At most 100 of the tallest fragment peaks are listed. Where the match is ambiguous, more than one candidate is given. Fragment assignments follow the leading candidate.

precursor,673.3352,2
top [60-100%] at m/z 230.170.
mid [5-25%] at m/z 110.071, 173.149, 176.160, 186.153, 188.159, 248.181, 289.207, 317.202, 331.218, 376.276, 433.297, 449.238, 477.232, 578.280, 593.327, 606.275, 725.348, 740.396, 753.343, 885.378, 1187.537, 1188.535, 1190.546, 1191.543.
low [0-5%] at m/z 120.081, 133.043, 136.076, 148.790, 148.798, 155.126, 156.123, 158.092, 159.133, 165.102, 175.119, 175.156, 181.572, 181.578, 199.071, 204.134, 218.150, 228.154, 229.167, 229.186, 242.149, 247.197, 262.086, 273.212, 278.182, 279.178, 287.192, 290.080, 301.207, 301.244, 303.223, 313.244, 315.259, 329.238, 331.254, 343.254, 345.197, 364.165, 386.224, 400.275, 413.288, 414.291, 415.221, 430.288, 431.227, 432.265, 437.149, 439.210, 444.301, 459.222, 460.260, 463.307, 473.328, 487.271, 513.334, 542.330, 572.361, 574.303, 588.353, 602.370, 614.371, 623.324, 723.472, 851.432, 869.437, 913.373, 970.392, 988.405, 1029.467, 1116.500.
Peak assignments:
mz,ion
120.08,imm. F
133.04,imm. C(cam)
230.17,intact tag
289.21,a1
317.20,b1
376.28,y1
433.30,y2
437.15,int C[Carbamidomethyl]EF
449.24,a2
459.22,b2-H2O
477.23,b2
578.28,a3
593.33,y3
606.28,b3
725.35,a4
740.40,y4
753.34,b4
851.43,y5-H2O
869.44,y5
885.38,a5
913.37,b5
970.39,b6
1029.47,y6
Top candidate: [TMT6plex]-SC[Carbamidomethyl]EFC[Carbamidomethyl]GK[TMT6plex]
Probability: 99%
PTMs: a TMT 6/10/11-plex tag on the N-terminus, carbamidomethylation on C2, carbamidomethylation on C5 and a TMT 6/10/11-plex tag on K7 | Monoisotopic mass: 1344.6572 Da | Precursor mass error: -1.0 ppm | Intensity explained: 58% | Bonds covered: 6 of 6 | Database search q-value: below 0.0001 | Neutral mass: 1344.656 Da

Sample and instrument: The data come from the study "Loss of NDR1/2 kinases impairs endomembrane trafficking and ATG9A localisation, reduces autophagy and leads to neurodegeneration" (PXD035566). Species sampled: Mus musculus. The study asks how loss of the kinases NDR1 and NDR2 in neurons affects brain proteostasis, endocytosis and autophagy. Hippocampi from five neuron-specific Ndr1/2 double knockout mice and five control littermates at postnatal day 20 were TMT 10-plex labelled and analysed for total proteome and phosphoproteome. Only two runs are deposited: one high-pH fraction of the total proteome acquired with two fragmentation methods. The sample: strain: C57BL/6J background; material: hippocampus; time: postnatal day 20; extract: total proteome (phospho-enrichment flow-through), high-pH reversed-phase fraction; tmt mix: 5 control and 5 Ndr1/2 double knockout hippocampi; fraction: high-pH fraction 4. The digesting enzyme was trypsin. Spectra from Orbitrap Eclipse, fragmentation method HCD.